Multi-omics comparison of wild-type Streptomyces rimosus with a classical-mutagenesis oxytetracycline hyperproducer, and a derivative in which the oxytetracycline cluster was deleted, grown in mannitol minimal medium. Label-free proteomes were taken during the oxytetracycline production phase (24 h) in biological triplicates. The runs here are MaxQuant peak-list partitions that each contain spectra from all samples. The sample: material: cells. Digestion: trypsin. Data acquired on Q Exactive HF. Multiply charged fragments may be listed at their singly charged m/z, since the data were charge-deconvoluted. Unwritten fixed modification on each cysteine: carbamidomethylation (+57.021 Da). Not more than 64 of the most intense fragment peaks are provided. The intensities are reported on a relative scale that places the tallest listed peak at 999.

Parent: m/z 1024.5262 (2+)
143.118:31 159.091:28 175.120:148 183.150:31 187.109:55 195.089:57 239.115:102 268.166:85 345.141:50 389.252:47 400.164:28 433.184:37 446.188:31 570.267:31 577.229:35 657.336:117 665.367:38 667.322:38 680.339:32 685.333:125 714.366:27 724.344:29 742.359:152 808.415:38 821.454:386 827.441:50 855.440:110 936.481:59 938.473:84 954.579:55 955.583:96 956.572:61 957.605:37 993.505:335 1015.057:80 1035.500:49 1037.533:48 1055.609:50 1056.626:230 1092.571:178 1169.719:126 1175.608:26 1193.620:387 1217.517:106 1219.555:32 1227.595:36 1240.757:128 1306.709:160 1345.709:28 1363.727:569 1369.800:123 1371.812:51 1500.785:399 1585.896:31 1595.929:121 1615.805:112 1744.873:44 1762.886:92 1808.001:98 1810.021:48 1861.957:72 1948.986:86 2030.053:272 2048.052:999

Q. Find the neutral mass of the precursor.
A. With 1.00728 as the proton mass, (m/z − 1.00728) × 2 = 2047.038 Da.

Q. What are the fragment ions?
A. y1 +R = 175.120 | y3 +TL = 389.252 | y5 +FE = 665.367 | y7 +GV = 821.454 | y8 +D = 936.481 | y9 +G = 993.505 | y10 +V = 1092.571 | y11 +T = 1193.620 | y12 +L = 1306.709 | y13 +G = 1363.727 | y14 +H = 1500.785 | y15 +D = 1615.805 | y15^2 = 808.415 | y16 +F = 1762.886 | y17 +V = 1861.957 | y18 +S = 1948.986 | b2 +VS = 187.109 | b6 = 685.333 | b7 +G = 742.359 | b8 +L = 855.440 | b12 = 1227.595 | y11-18 = 1175.608 | y13-18 = 1345.709 | y16-18 = 1744.873 | b3-18 = 268.166 | b6-18 = 667.322 | b7-18 = 724.344 | b9-18 = 938.473 | a6 = 657.336 | a8 = 827.441 | prec = 2048.052 | internal-HG = 195.089 | internal-FDH = 400.164

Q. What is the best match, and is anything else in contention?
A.
#1 VSVFDHGLTVGDGVFETLR (confidence 99%)